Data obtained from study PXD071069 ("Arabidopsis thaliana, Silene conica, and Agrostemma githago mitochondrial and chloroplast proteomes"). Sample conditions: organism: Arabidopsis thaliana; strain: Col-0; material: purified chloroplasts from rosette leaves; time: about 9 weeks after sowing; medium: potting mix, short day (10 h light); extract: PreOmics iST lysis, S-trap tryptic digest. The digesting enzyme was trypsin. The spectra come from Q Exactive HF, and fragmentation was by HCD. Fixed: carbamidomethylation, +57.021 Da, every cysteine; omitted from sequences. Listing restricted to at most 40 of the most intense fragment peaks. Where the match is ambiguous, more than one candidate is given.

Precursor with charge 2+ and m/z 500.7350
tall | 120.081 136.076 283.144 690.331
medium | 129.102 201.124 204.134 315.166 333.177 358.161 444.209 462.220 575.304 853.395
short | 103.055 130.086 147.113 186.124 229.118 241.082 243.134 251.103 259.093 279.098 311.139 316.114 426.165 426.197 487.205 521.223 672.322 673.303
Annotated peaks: 120.081 is imm(F), 129.102 is y1-H2O, 130.086 is y1-NH3, 136.076 is imm(Y), 147.113 is y1, 186.124 is y2-H2O, 201.124 is internal-DI-CO, 204.134 is y2, 229.118 is internal-DI, 241.082 is internal-EE-H2O, 243.134 is internal-IE, 251.103 is internal-YD-CO, 259.093 is internal-EE, 279.098 is internal-YD, 283.144 is a2, 311.139 is b2, 315.166 is y3-H2O, 316.114 is internal-EEG, 333.177 is y3, 358.161 is internal-DIE, 426.165 is b3, 444.209 is y4-H2O, 462.220 is y4, 487.205 is internal-DIEE, 521.223 is internal-YDIE, 575.304 is y5, 672.322 is y6-H2O, 673.303 is y6-NH3, 690.331 is y6, 853.395 is y7
ID: FYDIEEGK
Match probability: 0.99
Mods: none
Elemental formula: C46H65N9O16
Precursor error: +0.5 ppm
Bond coverage: 7 of 7
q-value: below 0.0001